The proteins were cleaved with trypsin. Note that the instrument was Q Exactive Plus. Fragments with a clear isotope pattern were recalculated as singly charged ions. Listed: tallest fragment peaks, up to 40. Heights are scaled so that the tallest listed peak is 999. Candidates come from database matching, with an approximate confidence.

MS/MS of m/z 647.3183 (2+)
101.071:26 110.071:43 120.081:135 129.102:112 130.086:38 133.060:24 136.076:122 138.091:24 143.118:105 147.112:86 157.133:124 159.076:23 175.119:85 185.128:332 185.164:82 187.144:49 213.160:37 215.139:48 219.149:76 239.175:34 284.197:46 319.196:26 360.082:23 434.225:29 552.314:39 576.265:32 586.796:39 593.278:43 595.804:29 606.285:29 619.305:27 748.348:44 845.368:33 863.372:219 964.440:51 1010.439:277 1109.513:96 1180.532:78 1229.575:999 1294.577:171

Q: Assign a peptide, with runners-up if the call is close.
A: IAVFS(+27.99)ENADTAK (90%)

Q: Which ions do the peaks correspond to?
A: 120.081 [F immonium]; 129.102 [y1-18]; 130.086 [y1-17]; 147.112 [y1]; 157.133 [a2]; 185.128 [b2]; 284.197 [b3]; 319.196 [y3]; 434.225 [y4]; 619.305 [y6]; 748.348 [y7]; 845.368 [y8-18]; 863.372 [y8]; 1010.439 [y9]; 1109.513 [y10]